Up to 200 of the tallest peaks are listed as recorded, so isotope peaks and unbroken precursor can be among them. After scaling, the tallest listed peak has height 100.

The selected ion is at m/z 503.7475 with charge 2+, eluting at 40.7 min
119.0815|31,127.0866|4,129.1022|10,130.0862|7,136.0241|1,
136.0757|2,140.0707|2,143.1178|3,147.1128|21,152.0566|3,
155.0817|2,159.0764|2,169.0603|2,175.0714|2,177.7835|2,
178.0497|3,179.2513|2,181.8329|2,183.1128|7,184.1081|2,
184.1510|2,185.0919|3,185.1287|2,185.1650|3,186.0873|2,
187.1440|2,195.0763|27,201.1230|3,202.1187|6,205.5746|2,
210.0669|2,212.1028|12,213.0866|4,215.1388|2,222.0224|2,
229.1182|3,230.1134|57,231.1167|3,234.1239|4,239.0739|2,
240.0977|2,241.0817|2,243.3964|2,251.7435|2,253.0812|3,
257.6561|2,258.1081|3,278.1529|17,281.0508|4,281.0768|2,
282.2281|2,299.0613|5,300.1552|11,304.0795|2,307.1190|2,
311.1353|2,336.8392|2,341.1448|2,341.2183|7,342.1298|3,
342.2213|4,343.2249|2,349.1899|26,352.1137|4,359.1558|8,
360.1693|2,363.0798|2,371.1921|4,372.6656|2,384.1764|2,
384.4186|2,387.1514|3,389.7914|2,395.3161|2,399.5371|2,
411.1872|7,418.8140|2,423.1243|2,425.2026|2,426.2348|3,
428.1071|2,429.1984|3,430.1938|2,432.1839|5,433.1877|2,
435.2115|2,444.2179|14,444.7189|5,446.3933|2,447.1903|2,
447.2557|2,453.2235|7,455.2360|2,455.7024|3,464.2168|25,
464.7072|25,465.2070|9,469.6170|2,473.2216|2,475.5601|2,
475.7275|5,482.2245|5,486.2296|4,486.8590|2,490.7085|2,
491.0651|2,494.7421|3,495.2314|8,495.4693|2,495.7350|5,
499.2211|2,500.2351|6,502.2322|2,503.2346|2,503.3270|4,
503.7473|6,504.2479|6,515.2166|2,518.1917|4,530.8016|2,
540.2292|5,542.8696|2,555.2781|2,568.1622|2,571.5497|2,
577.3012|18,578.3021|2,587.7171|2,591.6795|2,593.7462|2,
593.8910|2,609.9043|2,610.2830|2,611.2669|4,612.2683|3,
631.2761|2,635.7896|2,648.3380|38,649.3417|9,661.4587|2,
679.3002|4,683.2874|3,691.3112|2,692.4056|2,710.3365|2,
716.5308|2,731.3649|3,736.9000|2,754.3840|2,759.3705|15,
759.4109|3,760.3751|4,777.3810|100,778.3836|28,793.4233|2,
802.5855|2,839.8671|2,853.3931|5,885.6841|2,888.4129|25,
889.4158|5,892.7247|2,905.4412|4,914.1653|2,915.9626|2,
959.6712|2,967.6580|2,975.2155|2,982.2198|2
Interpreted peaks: y1 at 147.1128; y2 at 278.1529; y3 at 349.1899; y4 at 464.2168; y5 at 577.3012; y6 at 648.3380; y7 at 777.3810; y8 at 905.4412; y8 2+ at 453.2235; b2 at 230.1134; b3 at 359.1558; b4 at 430.1938; y1-H2O at 129.1022; y1-NH3 at 130.0862; y4-NH3 at 447.1903; y7-H2O at 759.3705; y8-NH3 at 888.4129; y8-H2O 2+ at 444.2179; b2-H2O at 212.1028; b2-NH3 at 213.0866; b3-H2O at 341.1448; b3-NH3 at 342.1298; a2 at 202.1187; p-H2O 2+ at 494.7421; p-NH3 2+ at 495.2314; p 2+ at 503.7473; int AL at 185.1287; int LD-CO at 201.1230; int LD at 229.1182; int QE-H2O at 240.0977; int QE at 258.1081; int ALD at 300.1552; int ALDA at 371.1921; int EALD at 429.1984; b2 iso1 at 231.1167; y8-H2O 2+ iso1 at 444.7189; p-NH3 2+ iso1 at 495.7350; p 2+ iso1 at 504.2479; y5 iso1 at 578.3021; y6 iso1 at 649.3417; y7-H2O iso1 at 760.3751; y7 iso1 at 778.3836; y8-NH3 iso1 at 889.4158
Proposed peptide: TQEALDAMK
Conf.: 99%
PTMs: none | Theoretical neutral mass: 1005.4801 Da | Precursor mass error: +0.3 ppm | Intensity explained: 57% | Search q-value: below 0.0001 | Source protein: Glucose-1-phosphate adenylyltransferase (CHLRE_13g567950v5, A0A2K3CZF3) | Precursor neutral mass: 1005.480 Da | Order not fixed by the main ion series: none

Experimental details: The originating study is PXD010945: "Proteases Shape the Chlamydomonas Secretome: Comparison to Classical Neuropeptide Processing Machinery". Source species: Chlamydomonas reinhardtii. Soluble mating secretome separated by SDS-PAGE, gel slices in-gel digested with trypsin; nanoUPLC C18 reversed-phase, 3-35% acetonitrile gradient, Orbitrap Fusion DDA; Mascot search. Sample details: material: soluble secretome of mating gametes; extract: SDS-PAGE gel slice, tryptic digest. Proteolysis was carried out with trypsin. The experiment used Orbitrap Fusion as its mass spectrometer.